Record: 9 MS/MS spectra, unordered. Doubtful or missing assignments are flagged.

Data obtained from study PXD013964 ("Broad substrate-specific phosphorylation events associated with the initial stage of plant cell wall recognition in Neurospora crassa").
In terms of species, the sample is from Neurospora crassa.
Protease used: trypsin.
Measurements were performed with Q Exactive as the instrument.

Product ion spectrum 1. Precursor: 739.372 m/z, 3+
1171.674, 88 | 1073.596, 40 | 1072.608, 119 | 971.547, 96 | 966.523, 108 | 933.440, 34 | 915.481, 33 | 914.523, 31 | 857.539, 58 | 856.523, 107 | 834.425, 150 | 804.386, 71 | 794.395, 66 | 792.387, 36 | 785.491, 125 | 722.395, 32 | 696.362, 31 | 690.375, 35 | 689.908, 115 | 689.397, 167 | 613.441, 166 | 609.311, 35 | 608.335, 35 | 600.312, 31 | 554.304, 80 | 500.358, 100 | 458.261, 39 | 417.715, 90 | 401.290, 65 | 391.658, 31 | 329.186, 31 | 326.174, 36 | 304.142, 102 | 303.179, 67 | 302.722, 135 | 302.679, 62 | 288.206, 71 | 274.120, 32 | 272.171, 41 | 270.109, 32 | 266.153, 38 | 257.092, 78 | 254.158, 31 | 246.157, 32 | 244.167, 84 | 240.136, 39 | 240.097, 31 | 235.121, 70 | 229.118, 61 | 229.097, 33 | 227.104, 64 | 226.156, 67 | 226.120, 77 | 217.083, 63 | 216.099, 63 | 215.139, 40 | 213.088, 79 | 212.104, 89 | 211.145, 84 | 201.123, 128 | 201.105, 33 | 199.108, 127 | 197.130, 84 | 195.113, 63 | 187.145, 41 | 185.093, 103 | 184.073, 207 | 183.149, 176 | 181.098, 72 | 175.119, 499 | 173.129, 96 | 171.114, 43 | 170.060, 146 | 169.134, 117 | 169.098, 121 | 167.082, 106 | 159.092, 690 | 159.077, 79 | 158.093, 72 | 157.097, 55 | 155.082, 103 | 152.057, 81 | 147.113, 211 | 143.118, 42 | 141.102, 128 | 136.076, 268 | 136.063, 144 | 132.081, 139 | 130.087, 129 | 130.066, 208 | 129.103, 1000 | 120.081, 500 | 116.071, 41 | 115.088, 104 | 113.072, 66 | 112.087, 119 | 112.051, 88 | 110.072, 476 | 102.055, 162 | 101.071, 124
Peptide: WSEIS(ph)PHKVTDAGDLVILR - secure
Fragment assignments: [(102.06, "imm E"), (110.07, "imm H"), (112.09, "imm R-NH3"), (158.09, "y1-NH3"), (159.09, "imm W"), (175.12, "y1"), (274.12, "b2"), (288.21, "y2"), (401.29, "y3"), (500.36, "y4"), (613.44, "y5"), (785.49, "y7"), (856.52, "y8"), (966.52, "y18-H3PO4++"), (971.55, "y9"), (1072.61, "y10"), (1171.67, "y11")]

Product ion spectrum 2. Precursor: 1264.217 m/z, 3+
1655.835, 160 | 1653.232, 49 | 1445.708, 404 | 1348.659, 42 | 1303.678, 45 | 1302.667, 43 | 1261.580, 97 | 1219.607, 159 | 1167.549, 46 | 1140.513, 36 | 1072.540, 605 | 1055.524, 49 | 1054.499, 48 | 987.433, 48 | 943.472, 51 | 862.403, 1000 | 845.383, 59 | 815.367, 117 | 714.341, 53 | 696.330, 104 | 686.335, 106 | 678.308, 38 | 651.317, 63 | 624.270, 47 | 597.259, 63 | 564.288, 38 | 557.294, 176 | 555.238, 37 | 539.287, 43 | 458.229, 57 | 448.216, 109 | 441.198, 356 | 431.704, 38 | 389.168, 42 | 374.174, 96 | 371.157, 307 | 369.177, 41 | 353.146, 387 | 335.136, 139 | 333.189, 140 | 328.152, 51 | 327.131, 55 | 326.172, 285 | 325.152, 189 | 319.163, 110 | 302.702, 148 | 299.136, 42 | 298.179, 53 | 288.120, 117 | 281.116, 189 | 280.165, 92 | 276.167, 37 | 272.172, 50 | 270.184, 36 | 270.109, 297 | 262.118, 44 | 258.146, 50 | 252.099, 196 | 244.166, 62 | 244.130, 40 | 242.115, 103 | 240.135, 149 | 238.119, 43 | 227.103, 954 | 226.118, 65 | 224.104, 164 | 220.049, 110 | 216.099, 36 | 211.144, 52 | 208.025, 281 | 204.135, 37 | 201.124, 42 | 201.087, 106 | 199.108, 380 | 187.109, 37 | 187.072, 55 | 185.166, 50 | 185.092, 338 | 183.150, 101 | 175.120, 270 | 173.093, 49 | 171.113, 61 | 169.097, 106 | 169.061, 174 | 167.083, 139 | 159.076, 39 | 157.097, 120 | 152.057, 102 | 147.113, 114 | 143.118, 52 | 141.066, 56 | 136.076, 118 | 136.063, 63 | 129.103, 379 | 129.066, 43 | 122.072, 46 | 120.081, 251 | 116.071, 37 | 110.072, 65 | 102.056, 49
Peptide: EGTTPEVDNSAAATDAEDHGS(ph)PLPEFPIPNSNSSTR - uncertain; EGTTPEVDNS(ph)AAATDAEDHGSPLPEFPIPNSNSSTR - outside chance; EGTTPEVDNSAAAT(ph)DAEDHGSPLPEFPIPNSNSSTR - outside chance
Localization is not certain.
Fragment assignments for the first candidate: [(102.06, "a1"), (110.07, "imm H"), (120.08, "imm F"), (159.08, "a2"), (169.06, "b2-H2O"), (175.12, "y1"), (187.07, "b2"), (226.12, "AAT-H2O internal"), (244.13, "AAT internal"), (270.11, "b3-H2O"), (276.17, "y2"), (288.12, "b3"), (299.14, "PNS internal"), (326.17, "PEV internal"), (328.15, "TPE internal"), (371.16, "b4-H2O"), (374.17, "y7-H2O++"), (389.17, "b4"), (431.70, "y8++"), (441.20, "PEVD internal"), (597.26, "b6-H2O"), (651.32, "y6"), (686.34, "a7"), (696.33, "b7-H2O"), (714.34, "b7"), (845.38, "y8-NH3"), (862.40, "y8"), (1055.52, "y10-NH3"), (1072.54, "y10"), (1219.61, "y11"), (1348.66, "y12"), (1445.71, "y13"), (1653.23, "y31++"), (1655.84, "y15")]

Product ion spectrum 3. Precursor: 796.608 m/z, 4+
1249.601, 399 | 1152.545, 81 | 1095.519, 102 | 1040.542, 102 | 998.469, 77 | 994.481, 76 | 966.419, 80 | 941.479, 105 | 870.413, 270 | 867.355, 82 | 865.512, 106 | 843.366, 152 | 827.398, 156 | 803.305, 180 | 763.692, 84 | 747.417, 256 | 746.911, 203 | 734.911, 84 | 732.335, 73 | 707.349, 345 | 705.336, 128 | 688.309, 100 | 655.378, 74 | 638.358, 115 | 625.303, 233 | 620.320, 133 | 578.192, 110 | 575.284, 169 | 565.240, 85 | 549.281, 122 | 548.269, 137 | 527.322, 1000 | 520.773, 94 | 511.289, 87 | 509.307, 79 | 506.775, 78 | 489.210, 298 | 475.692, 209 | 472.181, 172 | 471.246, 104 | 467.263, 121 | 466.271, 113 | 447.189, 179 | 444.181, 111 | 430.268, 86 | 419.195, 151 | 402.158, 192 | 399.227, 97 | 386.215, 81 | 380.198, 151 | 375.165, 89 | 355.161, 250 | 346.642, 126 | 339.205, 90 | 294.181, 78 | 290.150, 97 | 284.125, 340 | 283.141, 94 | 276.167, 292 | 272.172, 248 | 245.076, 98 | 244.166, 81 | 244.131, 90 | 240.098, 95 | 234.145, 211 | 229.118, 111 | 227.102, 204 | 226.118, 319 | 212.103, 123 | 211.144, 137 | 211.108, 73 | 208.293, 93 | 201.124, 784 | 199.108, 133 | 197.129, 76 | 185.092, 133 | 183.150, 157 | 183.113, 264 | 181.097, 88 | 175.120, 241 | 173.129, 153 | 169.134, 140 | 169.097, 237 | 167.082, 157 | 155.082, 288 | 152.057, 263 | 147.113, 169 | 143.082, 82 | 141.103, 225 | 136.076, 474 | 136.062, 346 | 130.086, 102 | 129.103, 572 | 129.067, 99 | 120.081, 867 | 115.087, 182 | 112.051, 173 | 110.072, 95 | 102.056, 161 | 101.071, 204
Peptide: QQS(ph)PGPQFAAPGYGNPEQPGPQYSAYNPR - probable
Fragment assignments: [(101.07, "a1"), (102.06, "imm E"), (120.08, "imm F"), (136.08, "imm Y"), (175.12, "y1"), (226.12, "APG internal"), (240.10, "b2-NH3"), (272.17, "y2"), (283.14, "GPQ internal"), (290.15, "FAA internal"), (355.16, "PEQ internal"), (375.17, "YNP internal"), (386.22, "y3"), (489.21, "PGYGN internal"), (548.27, "y9++"), (549.28, "y4"), (578.19, "b5"), (620.32, "y5"), (625.30, "y11++"), (705.34, "b7-H3PO4"), (707.35, "y6"), (803.31, "b7"), (870.41, "y7"), (994.48, "b10-H3PO4"), (998.47, "y8"), (1095.52, "y9"), (1152.55, "y10"), (1249.60, "y11")]

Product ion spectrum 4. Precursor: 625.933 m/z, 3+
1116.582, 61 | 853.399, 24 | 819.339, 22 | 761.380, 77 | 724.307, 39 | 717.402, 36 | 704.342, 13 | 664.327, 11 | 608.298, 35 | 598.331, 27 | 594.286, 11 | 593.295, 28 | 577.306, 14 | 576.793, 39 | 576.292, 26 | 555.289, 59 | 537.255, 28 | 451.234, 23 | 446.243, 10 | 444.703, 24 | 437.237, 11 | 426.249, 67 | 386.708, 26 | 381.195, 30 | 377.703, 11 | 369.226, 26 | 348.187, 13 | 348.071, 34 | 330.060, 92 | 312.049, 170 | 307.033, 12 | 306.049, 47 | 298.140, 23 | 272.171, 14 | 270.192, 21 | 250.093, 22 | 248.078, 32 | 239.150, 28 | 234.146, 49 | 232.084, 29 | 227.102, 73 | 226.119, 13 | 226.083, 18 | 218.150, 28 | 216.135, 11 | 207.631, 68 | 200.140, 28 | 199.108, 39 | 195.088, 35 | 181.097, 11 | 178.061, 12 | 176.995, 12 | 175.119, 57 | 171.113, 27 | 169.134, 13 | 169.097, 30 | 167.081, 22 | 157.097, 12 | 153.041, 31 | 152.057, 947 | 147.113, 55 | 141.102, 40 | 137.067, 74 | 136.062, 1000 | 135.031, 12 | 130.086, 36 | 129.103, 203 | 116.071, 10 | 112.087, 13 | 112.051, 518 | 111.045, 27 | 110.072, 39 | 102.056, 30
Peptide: RISS(ph)PES(ph)PTPANGSTSK - uncertain; RISS(ph)PESPT(ph)PANGSTSK - outside chance; RIS(ph)SPES(ph)PTPANGSTSK - outside chance; RISSPES(ph)PT(ph)PANGSTSK - outside chance
Localization is not certain.
Fragment assignments for the first candidate: [(102.06, "imm E"), (112.09, "imm R-NH3"), (129.10, "y1-H2O"), (130.09, "y1-NH3"), (147.11, "y1"), (216.14, "y2-H2O"), (234.15, "y2"), (270.19, "b2"), (381.20, "y8++"), (426.25, "b4-H3PO4"), (593.30, "y6"), (664.33, "y7"), (761.38, "y8"), (819.34, "b7-H3PO4")]

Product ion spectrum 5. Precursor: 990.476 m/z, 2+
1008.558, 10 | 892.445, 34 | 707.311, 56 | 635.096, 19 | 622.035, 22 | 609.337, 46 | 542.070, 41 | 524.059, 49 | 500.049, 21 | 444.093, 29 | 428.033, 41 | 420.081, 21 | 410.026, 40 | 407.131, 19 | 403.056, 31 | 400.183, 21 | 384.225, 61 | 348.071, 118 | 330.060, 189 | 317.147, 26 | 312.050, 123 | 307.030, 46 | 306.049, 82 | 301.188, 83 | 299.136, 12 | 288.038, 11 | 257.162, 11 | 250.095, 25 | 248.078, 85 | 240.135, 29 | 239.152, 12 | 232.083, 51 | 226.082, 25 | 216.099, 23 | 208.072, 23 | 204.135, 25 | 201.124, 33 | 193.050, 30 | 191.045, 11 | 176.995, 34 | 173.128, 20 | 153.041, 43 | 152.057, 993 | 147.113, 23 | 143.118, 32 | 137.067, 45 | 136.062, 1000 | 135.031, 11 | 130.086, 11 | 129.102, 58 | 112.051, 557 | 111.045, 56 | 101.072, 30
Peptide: VTSQTTQQAEAKPQT(ph)PGK - probable
Fragment assignments: [(101.07, "imm Q"), (129.10, "y1-H2O"), (130.09, "y1-NH3"), (147.11, "y1"), (173.13, "a2"), (201.12, "b2"), (204.14, "y2"), (301.19, "y3"), (384.23, "y4-H3PO4"), (609.34, "y6-H3PO4"), (707.31, "y6"), (1008.56, "y10-H3PO4")]

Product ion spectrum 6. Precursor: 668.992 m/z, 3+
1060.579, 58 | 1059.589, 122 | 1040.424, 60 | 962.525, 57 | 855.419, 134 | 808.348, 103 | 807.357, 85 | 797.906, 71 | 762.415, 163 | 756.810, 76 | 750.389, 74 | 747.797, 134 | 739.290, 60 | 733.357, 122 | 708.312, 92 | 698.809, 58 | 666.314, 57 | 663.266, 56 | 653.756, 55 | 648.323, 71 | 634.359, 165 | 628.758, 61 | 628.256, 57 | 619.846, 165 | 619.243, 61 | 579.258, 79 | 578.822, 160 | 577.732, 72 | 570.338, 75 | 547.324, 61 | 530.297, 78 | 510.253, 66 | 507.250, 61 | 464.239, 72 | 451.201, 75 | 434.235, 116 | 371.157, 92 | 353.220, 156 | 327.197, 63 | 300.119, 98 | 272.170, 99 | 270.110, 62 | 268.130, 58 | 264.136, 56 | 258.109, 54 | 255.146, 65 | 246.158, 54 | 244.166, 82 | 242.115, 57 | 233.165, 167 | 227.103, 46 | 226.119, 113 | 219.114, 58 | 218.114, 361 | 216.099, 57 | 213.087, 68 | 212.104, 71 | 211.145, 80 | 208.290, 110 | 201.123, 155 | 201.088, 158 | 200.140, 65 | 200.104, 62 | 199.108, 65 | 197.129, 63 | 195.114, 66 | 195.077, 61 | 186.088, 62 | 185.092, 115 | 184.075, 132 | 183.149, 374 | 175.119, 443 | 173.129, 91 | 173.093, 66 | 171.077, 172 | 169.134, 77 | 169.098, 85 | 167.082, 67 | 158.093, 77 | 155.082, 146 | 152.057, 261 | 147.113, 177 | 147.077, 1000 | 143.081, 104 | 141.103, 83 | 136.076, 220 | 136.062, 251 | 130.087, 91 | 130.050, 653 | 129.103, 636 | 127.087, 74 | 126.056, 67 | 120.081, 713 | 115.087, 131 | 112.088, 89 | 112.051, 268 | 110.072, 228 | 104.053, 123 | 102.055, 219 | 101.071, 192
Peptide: ST(ph)PIPSDAPPSIQSLSTAR - uncertain; STPIPS(ph)DAPPSIQSLSTAR - outside chance; S(ph)TPIPSDAPPSIQSLSTAR - outside chance
Localization is not certain.
Fragment assignments for the first candidate: [(101.07, "imm Q"), (112.09, "imm R-NH3"), (158.09, "y1-NH3"), (171.08, "b2-H3PO4"), (175.12, "y1"), (246.16, "y2"), (268.13, "b3-H3PO4"), (434.24, "y4"), (530.30, "y10++"), (547.32, "y5"), (578.82, "y11++"), (634.36, "y6"), (663.27, "b6"), (762.42, "y7"), (962.53, "y9"), (1059.59, "y10")]

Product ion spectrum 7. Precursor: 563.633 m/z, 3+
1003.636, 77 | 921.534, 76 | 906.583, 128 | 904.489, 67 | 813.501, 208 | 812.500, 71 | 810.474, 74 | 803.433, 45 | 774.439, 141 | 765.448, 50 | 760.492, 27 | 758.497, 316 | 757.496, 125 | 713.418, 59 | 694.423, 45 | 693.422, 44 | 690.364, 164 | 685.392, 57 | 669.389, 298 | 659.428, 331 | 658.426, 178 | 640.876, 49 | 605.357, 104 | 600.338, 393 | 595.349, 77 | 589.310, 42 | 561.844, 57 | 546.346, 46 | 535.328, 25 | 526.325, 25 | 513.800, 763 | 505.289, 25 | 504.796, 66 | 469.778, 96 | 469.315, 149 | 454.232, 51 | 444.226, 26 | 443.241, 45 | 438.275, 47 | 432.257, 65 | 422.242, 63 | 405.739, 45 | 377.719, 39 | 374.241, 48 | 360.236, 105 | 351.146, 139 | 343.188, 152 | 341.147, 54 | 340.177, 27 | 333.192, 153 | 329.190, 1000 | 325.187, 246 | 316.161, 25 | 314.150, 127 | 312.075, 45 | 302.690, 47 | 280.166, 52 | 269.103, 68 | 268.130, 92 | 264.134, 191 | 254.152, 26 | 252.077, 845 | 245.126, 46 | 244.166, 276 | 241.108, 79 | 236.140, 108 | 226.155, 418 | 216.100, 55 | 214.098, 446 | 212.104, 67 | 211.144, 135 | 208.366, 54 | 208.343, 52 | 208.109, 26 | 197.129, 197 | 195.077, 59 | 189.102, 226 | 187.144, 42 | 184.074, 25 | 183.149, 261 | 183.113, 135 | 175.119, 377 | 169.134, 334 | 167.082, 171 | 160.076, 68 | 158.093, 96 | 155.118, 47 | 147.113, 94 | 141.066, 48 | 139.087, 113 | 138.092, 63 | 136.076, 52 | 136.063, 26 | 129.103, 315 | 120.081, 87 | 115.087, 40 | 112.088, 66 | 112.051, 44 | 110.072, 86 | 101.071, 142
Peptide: AS(ph)IGASAIPRPQTALR - probable
Fragment assignments: [(101.07, "imm Q"), (112.09, "imm R-NH3"), (141.07, "b2-H3PO4"), (158.09, "y1-NH3"), (175.12, "y1"), (254.15, "b3-H3PO4"), (469.78, "y8++"), (526.33, "y9++"), (561.84, "y10++"), (605.36, "y11++"), (640.88, "y12++"), (669.39, "y13++"), (685.39, "y6"), (921.53, "y8-NH3")]

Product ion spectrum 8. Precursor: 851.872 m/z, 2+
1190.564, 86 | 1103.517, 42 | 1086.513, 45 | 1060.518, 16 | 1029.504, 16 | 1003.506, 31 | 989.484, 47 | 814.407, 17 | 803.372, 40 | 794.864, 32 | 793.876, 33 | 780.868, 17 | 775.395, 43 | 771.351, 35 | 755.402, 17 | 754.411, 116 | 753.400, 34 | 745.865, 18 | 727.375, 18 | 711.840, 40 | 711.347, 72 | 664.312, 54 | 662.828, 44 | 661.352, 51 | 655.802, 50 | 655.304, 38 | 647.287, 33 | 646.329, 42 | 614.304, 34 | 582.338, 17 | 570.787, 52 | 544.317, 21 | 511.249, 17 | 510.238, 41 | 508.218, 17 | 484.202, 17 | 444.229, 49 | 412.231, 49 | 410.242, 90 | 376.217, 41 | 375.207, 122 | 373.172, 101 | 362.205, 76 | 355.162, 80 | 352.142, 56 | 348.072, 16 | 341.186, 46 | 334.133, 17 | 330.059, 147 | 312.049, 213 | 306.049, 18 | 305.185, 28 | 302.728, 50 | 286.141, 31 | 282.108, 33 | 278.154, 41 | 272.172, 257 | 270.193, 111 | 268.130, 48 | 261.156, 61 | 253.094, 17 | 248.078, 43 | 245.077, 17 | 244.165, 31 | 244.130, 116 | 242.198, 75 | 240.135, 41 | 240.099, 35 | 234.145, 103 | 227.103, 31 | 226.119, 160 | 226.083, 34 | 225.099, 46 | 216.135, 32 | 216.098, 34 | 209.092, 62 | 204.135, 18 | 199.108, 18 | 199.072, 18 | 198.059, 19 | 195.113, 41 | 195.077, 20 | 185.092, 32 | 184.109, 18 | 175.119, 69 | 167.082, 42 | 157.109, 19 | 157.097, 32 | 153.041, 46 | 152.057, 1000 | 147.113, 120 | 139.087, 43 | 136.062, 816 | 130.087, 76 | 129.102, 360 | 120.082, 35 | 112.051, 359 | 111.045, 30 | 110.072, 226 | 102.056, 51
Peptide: DKEQGSQSLSTS(ph)PMK - uncertain; DKEQGSQS(ph)LSTSPMK - outside chance; DKEQGSQSLS(ph)TSPMK - outside chance; DKEQGSQSLST(ph)SPMK - outside chance
Localization is not certain.
Fragment assignments for the first candidate: [(102.06, "imm E"), (129.10, "y1-H2O"), (130.09, "y1-NH3"), (147.11, "y1"), (216.14, "a2"), (226.12, "b2-H2O"), (227.10, "b2-NH3"), (244.13, "b2"), (278.15, "y2"), (355.16, "b3-H2O"), (373.17, "b3"), (375.21, "y3"), (444.23, "y4-H3PO4"), (484.20, "b4-NH3"), (664.31, "b13-H3PO4++")]

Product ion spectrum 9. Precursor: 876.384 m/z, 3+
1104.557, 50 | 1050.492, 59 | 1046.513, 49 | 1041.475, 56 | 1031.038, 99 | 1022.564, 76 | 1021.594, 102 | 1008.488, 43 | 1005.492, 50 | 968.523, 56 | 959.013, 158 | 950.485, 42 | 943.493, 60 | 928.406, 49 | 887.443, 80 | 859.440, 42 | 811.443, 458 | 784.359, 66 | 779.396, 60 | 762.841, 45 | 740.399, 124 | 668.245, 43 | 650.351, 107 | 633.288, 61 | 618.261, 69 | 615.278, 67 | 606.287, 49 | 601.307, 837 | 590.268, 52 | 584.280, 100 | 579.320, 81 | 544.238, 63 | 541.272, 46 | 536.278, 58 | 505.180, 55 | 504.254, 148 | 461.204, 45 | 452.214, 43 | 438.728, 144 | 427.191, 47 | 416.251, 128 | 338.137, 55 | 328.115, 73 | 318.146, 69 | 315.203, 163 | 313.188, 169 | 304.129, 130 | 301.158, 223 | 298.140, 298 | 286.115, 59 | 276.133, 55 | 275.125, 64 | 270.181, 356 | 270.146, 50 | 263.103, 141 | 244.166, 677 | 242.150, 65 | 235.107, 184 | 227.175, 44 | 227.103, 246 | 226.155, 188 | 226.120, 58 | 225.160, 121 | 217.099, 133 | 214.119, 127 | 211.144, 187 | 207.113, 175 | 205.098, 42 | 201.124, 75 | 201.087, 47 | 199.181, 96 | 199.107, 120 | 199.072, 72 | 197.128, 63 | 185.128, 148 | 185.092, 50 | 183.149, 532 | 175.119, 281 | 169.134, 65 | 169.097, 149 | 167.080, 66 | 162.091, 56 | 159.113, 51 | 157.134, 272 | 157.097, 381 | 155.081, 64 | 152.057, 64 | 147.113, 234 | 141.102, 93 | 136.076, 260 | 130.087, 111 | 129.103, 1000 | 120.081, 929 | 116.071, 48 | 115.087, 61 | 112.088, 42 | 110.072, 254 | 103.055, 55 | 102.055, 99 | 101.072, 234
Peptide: GVLLDDHHYFS(ph)EEEPEAYTAPK - secure
Fragment assignments: [(102.06, "imm E"), (110.07, "imm H"), (120.08, "imm F"), (129.10, "a2"), (130.09, "y1-NH3"), (136.08, "imm Y"), (147.11, "y1"), (157.10, "b2"), (226.16, "y2-H2O"), (244.17, "y2"), (270.15, "TAP internal"), (270.18, "b3"), (298.14, "PEA internal"), (315.20, "y3"), (416.25, "y4"), (438.73, "y8++"), (461.20, "PEAY internal"), (505.18, "DDHH internal"), (579.32, "y5"), (633.29, "PEAYTA internal"), (650.35, "y6"), (762.84, "b13-H3PO4++"), (779.40, "y7"), (859.44, "a8"), (887.44, "b8"), (1005.49, "y9"), (1050.49, "b9")]